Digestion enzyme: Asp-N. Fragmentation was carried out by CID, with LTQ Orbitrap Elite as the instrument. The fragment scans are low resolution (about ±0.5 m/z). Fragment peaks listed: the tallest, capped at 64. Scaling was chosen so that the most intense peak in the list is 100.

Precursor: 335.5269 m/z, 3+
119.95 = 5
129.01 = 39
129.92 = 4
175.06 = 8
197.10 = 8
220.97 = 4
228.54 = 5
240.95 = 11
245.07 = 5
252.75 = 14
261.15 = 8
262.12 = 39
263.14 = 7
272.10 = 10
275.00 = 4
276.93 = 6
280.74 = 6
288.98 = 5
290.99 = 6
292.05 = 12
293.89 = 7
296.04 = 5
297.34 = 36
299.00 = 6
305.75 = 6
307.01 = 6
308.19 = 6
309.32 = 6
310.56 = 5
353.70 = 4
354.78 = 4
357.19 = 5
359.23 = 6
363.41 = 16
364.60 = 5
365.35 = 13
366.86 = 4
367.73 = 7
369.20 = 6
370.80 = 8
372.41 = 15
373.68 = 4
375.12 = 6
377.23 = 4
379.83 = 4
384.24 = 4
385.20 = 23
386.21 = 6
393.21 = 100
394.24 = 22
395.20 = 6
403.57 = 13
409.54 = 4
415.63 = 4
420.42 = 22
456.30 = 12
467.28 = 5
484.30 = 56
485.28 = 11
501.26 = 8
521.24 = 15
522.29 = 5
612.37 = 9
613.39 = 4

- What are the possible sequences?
  DRLVKMSR
Confidence: very strong
Competing matches: none found

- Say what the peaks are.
  * 175.06 = y1
* 261.15 = y4^2
* 262.12 = y2
* 272.10 = b2
* 297.34 = y7^3
* 357.19 = a3
* 363.41 = b6-H2O^2
* 372.41 = b6^2
* 375.12 = y3-H2O
* 385.20 = b3
* 386.21 = b3 iso1
* 393.21 = y3
* 394.24 = y3 iso1
* 484.30 = b4
* 485.28 = b4 iso1
* 521.24 = y4
* 522.29 = y4 iso1
* 612.37 = b5
* 613.39 = b5 iso1